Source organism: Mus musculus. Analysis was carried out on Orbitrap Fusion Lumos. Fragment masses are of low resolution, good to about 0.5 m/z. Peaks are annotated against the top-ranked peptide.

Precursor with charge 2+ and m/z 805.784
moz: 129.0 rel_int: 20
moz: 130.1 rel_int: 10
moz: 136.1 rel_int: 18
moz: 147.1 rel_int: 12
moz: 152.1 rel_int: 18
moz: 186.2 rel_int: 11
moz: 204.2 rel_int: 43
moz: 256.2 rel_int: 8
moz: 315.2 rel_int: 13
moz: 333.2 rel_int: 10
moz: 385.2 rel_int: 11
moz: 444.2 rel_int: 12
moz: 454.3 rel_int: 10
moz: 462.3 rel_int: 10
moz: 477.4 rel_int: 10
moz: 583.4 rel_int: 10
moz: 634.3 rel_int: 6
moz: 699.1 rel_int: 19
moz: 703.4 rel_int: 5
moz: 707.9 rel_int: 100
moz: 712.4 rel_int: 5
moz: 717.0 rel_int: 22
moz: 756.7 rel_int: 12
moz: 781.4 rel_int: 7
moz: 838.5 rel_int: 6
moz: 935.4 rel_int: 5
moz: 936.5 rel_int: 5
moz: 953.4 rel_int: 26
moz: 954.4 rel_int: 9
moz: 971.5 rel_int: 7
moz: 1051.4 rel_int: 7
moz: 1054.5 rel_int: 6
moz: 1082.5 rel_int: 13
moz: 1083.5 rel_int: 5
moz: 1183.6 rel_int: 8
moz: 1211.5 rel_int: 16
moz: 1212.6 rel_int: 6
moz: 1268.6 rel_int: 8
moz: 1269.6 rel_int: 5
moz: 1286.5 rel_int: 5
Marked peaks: nothing assigned
Putative IDs: unidentified
Measured neutral mass: 1609.553 Da